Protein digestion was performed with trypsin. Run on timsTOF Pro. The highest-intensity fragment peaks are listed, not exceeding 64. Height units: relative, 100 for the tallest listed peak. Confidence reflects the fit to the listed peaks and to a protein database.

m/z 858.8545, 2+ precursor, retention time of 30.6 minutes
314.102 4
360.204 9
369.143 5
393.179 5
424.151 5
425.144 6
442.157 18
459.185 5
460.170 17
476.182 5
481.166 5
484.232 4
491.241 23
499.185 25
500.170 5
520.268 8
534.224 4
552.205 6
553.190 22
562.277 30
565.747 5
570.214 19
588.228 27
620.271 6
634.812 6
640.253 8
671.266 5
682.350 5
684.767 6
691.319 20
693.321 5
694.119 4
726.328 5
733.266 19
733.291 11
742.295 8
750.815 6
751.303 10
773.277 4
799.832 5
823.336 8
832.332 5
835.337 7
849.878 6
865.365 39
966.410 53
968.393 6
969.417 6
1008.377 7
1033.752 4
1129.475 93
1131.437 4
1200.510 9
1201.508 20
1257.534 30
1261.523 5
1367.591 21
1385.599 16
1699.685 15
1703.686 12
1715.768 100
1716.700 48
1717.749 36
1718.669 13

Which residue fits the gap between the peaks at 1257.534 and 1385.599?
The spacing of 128.065 matches glutamine (Q), whose residue mass is 128.059.

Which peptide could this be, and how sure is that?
{"ESDQGAYTC[Propionamide]EAMNAR": 0.99}

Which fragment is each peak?
314.102  b3-H2O
360.204  y3
393.179  int(GAYT)
442.157  b4-H2O
460.170  b4
476.182  int(TC[Propionamide]EA)
491.241  y4
499.185  b5-H2O
500.170  b5-NH3
562.277  y5
570.214  b6-H2O
588.228  b6
620.271  y11-H2O++
691.319  y6
733.291  b7-H2O
742.295  y13-NH3++
750.815  y13++
865.365  y7
966.410  y8
1008.377  b9-H2O
1129.475  y9
1200.510  y10
1257.534  y11
1367.591  y12-H2O
1385.599  y12
1716.700  prec

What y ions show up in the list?
y3, y4, y5, y6, y7, y8, y9, y10, y11, y12 and y13.

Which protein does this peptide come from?
Basement membrane-specific heparan sulfate proteoglycan core protein (HSPG2, P98160), residues 471 to 485.